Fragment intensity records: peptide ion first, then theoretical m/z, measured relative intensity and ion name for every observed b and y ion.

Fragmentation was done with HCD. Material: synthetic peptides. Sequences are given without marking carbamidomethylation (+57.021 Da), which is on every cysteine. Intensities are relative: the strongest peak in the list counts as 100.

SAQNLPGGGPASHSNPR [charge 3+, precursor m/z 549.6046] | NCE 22
159.076 (3) b2
287.135 (2) b3
401.178 (3) b4
514.262 (14) b5
518.750 (3) y11++
567.276 (100) y12++
623.818 (7) y13++
680.839 (12) y14++
736.847 (1) b16++
744.869 (3) y15++

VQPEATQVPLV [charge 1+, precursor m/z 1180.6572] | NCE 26
228.134 (2) b2
328.223 (5) y3
427.292 (2) y4
525.267 (3) b5
626.314 (36) b6
754.373 (24) b7
853.441 (100) b8
953.530 (13) y9
1063.578 (3) b10

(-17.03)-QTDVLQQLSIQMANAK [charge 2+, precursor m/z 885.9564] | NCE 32
147.113 (16) y1
218.150 (8) y2
328.114 (16) b3
332.193 (24) y3
403.230 (23) y4
427.182 (100) b4
534.270 (22) y5
540.266 (46) b5
662.329 (22) y6
668.325 (8) b6
775.413 (21) y7
796.384 (17) b7
862.445 (53) y8
909.468 (9) b8
975.529 (28) y9
1103.588 (25) y10

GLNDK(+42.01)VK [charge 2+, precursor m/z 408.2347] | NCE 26
147.113 (6) y1
171.113 (19) b2
246.181 (5) y2
285.156 (2) b3
323.182 (2) y5++
379.724 (3) y6++
400.183 (16) b4
416.287 (9) y3
531.314 (16) y4
645.357 (100) y5

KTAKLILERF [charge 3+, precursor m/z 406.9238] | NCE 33
166.086 (6) y1
230.150 (1) b2
271.687 (2) b5++
282.661 (1) y4++
301.187 (11) b3
322.187 (12) y2
328.229 (1) b6++
429.282 (10) b4
451.230 (35) y3
459.792 (10) y7++
495.311 (2) y8++
542.366 (6) b5
545.835 (7) y9++
564.314 (100) y4
655.450 (1) b6
677.398 (47) y5
790.482 (28) y6
918.577 (5) y7

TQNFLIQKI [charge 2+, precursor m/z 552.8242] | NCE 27
132.102 (6) y1
230.114 (77) b2
260.197 (42) y2
344.156 (15) b3
388.255 (24) y3
491.225 (12) b4
501.340 (26) y4
502.300 (7) y8++
604.309 (11) b5
614.424 (21) y5
717.393 (10) b6
761.492 (21) y6
845.452 (6) b7
875.535 (100) y7